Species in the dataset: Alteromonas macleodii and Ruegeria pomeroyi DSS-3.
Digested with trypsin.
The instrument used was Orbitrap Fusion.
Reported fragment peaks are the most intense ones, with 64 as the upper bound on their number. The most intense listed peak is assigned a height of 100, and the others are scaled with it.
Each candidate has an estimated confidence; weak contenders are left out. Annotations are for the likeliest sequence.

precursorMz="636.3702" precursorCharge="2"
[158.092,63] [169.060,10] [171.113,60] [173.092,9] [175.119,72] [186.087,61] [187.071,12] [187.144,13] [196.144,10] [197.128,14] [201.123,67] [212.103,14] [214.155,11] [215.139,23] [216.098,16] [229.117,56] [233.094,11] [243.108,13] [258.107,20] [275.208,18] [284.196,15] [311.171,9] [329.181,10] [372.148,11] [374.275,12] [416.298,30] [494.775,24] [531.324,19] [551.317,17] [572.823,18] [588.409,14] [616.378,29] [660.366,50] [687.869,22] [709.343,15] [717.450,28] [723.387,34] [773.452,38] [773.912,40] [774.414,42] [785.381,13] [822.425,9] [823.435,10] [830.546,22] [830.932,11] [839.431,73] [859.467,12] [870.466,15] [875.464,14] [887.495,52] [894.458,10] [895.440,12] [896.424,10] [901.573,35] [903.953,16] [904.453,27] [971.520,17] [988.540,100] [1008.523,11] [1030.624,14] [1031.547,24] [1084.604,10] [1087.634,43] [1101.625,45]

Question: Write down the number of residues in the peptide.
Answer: 11 amino acid residues.

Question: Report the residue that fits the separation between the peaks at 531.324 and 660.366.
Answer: The interval measures 129.042 and matches glutamate (E), residue mass 129.043.

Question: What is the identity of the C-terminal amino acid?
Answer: The residue is arginine (R).

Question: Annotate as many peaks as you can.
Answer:
| m/z | ion |
|---|---|
| 175.119 | y1 |
| 416.298 | y3 |
| 531.324 | y4 |
| 660.366 | y5 |
| 773.452 | y6 |
| 887.495 | y7 |
| 988.540 | y8 |
| 494.775 | y8 2+ |
| 1101.625 | y9 |
| 551.317 | y9 2+ |
| 171.113 | b2 |
| 284.196 | b3 |
| 158.092 | y1-NH3 |
| 870.466 | y7-NH3 |
| 971.520 | y8-NH3 |
| 1084.604 | y9-NH3 |
| 311.171 | int(ITN-H2O) |
| 329.181 | int(ITN) |

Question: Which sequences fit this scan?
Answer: {"AVITNIEDLKR": "99%"}
Another precursor seems to contribute: NAGEAIETLVKK (2+), giving b2 186.087, b3 243.108, y2 275.208, b4 372.148, y3 374.275, y5 588.409, y6 717.450, y8 901.573, y10 1087.634